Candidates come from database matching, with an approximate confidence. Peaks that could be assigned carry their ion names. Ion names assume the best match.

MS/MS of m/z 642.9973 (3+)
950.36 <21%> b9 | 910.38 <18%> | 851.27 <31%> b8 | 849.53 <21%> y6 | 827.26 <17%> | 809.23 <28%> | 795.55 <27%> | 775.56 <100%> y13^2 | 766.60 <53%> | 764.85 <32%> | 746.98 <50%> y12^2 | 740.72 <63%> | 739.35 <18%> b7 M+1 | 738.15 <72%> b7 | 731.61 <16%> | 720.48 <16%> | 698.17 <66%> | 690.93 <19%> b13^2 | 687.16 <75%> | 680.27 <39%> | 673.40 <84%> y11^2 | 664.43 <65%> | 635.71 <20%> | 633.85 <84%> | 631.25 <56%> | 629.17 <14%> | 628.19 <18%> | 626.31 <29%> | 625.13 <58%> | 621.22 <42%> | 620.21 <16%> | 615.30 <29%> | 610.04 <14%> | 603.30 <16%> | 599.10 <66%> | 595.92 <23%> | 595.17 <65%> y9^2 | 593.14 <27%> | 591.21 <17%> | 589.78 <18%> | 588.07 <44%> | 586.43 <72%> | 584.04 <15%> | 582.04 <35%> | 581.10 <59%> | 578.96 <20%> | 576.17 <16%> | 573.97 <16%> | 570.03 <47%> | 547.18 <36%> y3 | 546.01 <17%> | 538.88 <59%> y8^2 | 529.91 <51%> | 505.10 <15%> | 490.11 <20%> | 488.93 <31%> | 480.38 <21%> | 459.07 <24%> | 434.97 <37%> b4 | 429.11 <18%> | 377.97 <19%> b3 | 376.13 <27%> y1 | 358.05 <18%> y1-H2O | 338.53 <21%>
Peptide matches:
#1 [Acetyl]-GDYGFGVLVQSNTGNK[TMT6plex] | 99%
Modified residues: acetylation on the N-terminus and a TMT 6/10/11-plex tag on K16
Precursor error: +0.8 ppm
Share of listed intensity explained: 30%
Bond coverage: 9 of 15
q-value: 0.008
Protein: Cytoplasmic polyadenylation element-binding protein 4 (CPEB4, Q17RY0)
Location: 2-17
Precursor neutral mass: 1925.970 Da
Order not fixed by the main ion series: G1-Y3, G6-V7, S11-T13, G14-N15

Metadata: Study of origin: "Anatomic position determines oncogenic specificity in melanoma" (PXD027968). Sample organism: Homo sapiens. Conditions of this sample: strain: WM3918; material: melanoma cells; genotype: CRKL overexpression; extract: anti-V5 immunoprecipitation; multiplexed groups: V5-tagged CRKL bait (6 replicates) and untagged CRKL control (5 replicates). Protease: trypsin. Precursors were fragmented using CID; instrument: Orbitrap Fusion Lumos. Fragment masses are of low resolution, good to about 0.5 m/z.